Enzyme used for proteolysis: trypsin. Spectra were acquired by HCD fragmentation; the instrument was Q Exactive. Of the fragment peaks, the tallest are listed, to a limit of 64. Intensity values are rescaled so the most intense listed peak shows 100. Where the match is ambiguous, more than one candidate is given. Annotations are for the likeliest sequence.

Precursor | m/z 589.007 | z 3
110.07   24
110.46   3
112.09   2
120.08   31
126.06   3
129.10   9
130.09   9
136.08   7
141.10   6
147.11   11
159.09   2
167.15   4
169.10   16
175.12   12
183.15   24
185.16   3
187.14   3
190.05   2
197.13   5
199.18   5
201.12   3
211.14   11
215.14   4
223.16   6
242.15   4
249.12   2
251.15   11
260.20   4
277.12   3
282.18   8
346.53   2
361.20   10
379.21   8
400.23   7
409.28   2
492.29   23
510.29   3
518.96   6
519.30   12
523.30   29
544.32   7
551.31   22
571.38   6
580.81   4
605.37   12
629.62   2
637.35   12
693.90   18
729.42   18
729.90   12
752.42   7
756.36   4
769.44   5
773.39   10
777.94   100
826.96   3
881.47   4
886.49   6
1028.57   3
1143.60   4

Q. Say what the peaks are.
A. {"immonium R-NH3": 112.09, "immonium Y": 136.08, "internal PA-CO": 141.10, "internal PA": 169.10, "y1": 175.12, "a2": 183.15, "b2": 211.14, "internal PAL": 282.18, "y3": 400.23, "internal PALLD": 510.29, "y13³⁺": 518.96, "y13³⁺ isotope": 519.30, "y8²⁺": 523.30, "y14³⁺": 551.31, "y9²⁺": 580.81, "y10²⁺": 637.35, "y11²⁺": 693.90, "y12²⁺": 729.42, "y6": 769.44, "y13²⁺": 777.94, "y8-NH3": 1028.57}

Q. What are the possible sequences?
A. LPPALLDYLVNRPQR
Assignment confidence: 99%